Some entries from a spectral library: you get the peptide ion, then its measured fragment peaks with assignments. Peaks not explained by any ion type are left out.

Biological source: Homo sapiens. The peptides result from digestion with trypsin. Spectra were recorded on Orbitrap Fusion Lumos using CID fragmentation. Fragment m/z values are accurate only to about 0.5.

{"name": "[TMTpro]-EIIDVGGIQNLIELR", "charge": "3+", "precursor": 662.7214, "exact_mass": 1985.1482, "mz": [1112.65,1101.70,1055.55,989.59,988.50,931.51,906.53,886.67,885.47,875.47,874.48,868.45,850.00,785.48,775.48,758.46,757.44,728.90,643.49,615.38,606.32,551.49,547.32,531.40,530.33,512.26,494.77,443.25,418.17,417.21,288.07], "intensity": [9,8,8,9,32,15,47,7,41,9,31,8,29,72,17,12,35,100,9,8,14,46,10,11,30,6,26,13,14,57,17], "ann": ["y10","b8","y9","b7 iso1","b7","b6","b14++","y7 iso1","y7","b5 iso1","b5","y7-NH3","b13++","b12++","b4","y6 iso1","y6","b11++","y5","b9++","y11++ or b9-H2O++","b8++","b2","y4 iso1","y4","y4-H2O","b7++","y7++","y3 iso1","y3","y2"]}
Confidence: 0.99